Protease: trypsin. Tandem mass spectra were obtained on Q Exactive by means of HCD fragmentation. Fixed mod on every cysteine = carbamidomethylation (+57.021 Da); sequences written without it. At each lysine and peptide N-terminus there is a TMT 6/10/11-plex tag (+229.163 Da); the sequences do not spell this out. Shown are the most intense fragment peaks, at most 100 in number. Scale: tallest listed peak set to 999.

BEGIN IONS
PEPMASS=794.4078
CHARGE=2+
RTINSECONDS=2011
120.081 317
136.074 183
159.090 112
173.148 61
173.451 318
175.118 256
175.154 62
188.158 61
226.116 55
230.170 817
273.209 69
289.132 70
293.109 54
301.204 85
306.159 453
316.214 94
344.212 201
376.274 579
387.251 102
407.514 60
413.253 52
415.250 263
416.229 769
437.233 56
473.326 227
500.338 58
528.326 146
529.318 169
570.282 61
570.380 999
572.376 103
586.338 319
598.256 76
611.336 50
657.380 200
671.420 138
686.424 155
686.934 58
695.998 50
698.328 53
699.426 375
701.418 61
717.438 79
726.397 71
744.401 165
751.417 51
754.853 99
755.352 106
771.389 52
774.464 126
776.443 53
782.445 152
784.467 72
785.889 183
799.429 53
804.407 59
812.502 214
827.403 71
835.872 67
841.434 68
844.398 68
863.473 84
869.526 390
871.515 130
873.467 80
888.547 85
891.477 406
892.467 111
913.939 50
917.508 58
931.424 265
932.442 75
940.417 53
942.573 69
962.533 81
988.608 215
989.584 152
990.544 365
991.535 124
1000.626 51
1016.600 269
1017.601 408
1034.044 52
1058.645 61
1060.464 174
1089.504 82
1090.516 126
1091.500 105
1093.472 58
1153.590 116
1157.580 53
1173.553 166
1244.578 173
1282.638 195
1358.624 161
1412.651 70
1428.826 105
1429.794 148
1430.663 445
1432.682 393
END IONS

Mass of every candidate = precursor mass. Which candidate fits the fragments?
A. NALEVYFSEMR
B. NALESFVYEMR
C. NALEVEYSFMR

Option: B; peptide: NALESFVYEMR. Matched b and y ions stand at 12 for A, 17 for B and 11 for C.

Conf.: firm
Matched peaks: {"230.170": "cleaved tag", "306.159": "y_2", "891.477": "b_6", "990.544": "b_7", "120.081": "imm. F", "931.424": "y_7", "415.250": "b_2", "175.118": "y_1", "344.212": "b_1", "657.380": "b_4", "1282.638": "b_9", "136.074": "imm. Y", "785.889": "precursor-NH3^2", "1060.464": "y_8", "1244.578": "y_10", "1173.553": "y_9", "744.401": "b_5", "528.326": "b_3", "1153.590": "b_8", "387.251": "a_2", "316.214": "a_1", "863.473": "a_6", "873.467": "b_6-H2O", "598.256": "y_4", "726.397": "b_5-H2O", "289.132": "y_2-NH3", "844.398": "y_6", "500.338": "a_3"}
Probable second peptide in the scan: ADLGLLGFPPK/2 at m/z 793.49, with y_1 376.274, b_2 416.229, y_2 473.326, b_3 529.318, y_3 570.380, b_4 586.338, y_5 774.464, b_6 812.502, b_7 869.526, y_7 1000.626